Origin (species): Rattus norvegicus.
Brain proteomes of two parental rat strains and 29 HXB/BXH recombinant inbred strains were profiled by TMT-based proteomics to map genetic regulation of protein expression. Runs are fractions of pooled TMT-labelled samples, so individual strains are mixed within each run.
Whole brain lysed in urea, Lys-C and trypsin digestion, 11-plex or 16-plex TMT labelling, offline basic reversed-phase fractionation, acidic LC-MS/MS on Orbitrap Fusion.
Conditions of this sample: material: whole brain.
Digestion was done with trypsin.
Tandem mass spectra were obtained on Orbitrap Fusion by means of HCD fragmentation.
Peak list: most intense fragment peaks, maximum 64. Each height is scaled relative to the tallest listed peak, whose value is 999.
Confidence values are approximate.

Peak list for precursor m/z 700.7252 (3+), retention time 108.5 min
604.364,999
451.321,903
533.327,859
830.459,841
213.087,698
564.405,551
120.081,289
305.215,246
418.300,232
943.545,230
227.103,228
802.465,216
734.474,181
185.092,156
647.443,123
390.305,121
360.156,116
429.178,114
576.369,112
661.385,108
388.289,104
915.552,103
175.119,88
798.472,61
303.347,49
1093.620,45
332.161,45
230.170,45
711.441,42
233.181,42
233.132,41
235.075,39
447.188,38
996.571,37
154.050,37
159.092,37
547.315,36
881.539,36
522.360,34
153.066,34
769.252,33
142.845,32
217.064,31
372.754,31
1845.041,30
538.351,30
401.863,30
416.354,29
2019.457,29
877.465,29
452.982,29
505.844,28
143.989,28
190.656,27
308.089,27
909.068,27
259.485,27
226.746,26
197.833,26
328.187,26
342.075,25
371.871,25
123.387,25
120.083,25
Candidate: [TMTpro]-LDAPELPDFSM[Oxidation]LK[TMTpro] (confidence 99%)
Modified residues: a TMTpro tag on the N-terminus, oxidation on M11 and a TMTpro tag on K13 | Formula: C83[13C]14H156N16[15N]4O28S | Monoisotopic mass: 2099.1470 Da | Explained intensity: 84% | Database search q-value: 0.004 | Protein's organism: Rattus norvegicus | Precursor neutral mass: 2099.154 Da | Order not shown by the fragments: P4-E5, P7-F9
Assignments: 451.32 y1 +K[TMTpro] | 564.41 y2 +L | 711.44 y3 +M[Oxidation] | 798.47 y4 +S | 418.30 b1 +[TMTpro]-L | 533.33 b2 +D | 604.36 b3 +A | 830.46 b5 +PE | 943.55 b6 +L | 647.44 y3-CH4SO | 734.47 y4-CH4SO | 881.54 y5-CH4SO | 996.57 y6-CH4SO | 1093.62 y7-CH4SO | 390.31 a1 | 576.37 a3 | 802.47 a5 | 915.55 a6 | 185.09 int PD-CO | 213.09 int PD | 217.06 int SM[Oxidation]-H2O | 227.10 int PE | 235.08 int SM[Oxidation] | 360.16 int PDF | 447.19 int PDFS | 120.08 imm. F | 305.22 intact tag